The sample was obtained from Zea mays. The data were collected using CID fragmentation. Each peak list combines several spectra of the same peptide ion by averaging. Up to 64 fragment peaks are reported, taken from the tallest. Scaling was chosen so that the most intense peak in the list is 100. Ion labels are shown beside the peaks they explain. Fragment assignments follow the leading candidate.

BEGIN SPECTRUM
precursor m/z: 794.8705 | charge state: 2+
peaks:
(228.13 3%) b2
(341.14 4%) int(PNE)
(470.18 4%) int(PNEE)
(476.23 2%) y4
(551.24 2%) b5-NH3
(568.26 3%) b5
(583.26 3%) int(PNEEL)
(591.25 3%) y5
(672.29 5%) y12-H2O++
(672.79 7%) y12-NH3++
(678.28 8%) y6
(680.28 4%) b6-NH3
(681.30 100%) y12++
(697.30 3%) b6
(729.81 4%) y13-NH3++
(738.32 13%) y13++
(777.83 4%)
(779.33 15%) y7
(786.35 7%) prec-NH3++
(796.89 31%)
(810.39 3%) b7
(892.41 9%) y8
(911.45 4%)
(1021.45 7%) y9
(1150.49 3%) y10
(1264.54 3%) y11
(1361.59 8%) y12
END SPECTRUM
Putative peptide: INPNEELTSDEEAK [secure, 99%]
Mods: none
Formula: C65H105N17O29
Calculated monoisotopic mass: 1587.7264 Da
Explained intensity: 85%
Order not fixed by the main ion series: E11-K14